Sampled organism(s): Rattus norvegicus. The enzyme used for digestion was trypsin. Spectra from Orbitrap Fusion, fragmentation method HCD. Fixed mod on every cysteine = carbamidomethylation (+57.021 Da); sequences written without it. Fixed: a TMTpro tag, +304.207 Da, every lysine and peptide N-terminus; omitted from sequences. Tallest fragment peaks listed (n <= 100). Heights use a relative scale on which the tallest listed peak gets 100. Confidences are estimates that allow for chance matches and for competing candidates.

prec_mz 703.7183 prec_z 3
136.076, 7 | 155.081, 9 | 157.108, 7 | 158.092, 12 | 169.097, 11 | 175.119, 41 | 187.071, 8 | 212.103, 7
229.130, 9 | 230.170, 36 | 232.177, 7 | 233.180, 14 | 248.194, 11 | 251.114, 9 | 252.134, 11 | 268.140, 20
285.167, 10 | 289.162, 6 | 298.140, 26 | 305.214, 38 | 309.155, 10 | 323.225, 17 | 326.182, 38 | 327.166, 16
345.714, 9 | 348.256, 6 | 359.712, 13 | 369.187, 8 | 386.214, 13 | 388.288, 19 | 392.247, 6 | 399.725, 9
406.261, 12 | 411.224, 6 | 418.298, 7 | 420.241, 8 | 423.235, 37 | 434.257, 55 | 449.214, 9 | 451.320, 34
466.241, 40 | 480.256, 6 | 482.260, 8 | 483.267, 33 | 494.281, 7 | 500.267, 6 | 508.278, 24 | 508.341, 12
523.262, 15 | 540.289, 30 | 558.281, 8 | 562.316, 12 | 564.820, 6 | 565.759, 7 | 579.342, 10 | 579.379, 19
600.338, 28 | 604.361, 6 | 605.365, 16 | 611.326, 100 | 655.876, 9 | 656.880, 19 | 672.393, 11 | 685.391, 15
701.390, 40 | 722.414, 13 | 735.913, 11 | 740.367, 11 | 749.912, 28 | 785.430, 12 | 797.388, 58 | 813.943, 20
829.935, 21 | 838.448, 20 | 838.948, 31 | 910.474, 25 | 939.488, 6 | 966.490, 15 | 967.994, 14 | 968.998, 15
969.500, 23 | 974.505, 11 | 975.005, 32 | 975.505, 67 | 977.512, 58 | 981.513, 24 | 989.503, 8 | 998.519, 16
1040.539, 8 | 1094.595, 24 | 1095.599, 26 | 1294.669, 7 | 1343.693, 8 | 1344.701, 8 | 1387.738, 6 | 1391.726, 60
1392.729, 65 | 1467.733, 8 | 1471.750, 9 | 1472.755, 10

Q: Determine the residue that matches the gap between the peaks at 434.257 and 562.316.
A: The gap amounts to 128.059; the matching residue is glutamine (Q) at residue mass 128.059.

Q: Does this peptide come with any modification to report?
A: No, there is none to report.

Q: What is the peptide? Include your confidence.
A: EQRPAELALGEAGPPGGR
Probability correct: 99%

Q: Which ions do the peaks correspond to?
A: {"internal-GP": 155.081, "y1-H2O": 157.108, "y1-NH3": 158.092, "internal-PA": 169.097, "y1": 175.119, "internal-GE": 187.071, "internal-PGG": 212.103, "internal-GPP": 252.134, "internal-QR": 285.167, "y3": 289.162, "internal-PAE": 298.140, "intact tag": 305.214, "internal-GPPG": 309.155, "b3(2+)": 359.712, "y4-NH3": 369.187, "y4": 386.214, "b4-NH3(2+)": 399.725, "a1": 406.261, "internal-PAEL": 411.224, "b1": 434.257, "y5-NH3": 466.241, "internal-PAELA": 482.260, "y5": 483.267, "b6(2+)": 508.278, "y6-NH3": 523.262, "y6": 540.289, "b2": 562.316, "b7(2+)": 564.820, "b8(2+)": 600.338, "y7": 611.326, "b9(2+)": 656.880, "b10(2+)": 685.391, "b3-NH3": 701.390, "y8": 740.367, "b11(2+)": 749.912, "b12(2+)": 785.430, "y9": 797.388, "b13(2+)": 813.943, "y17-NH3(2+)": 829.935, "y17(2+)": 838.448, "y17(2+) isotope": 838.948, "y10": 910.474, "y11": 981.513, "b6-NH3": 998.519, "y12": 1094.595, "y12 isotope": 1095.599, "y14": 1294.669, "y15": 1391.726, "y15 isotope": 1392.729}

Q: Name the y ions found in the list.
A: y1, y3, y4, y5, y6, y7, y8, y9, y10, y11, y12, y14, y15 and y17.

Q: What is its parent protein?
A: RCG45278, isoform CRA_a (Jcad, A6K9F8), residues 887 to 904.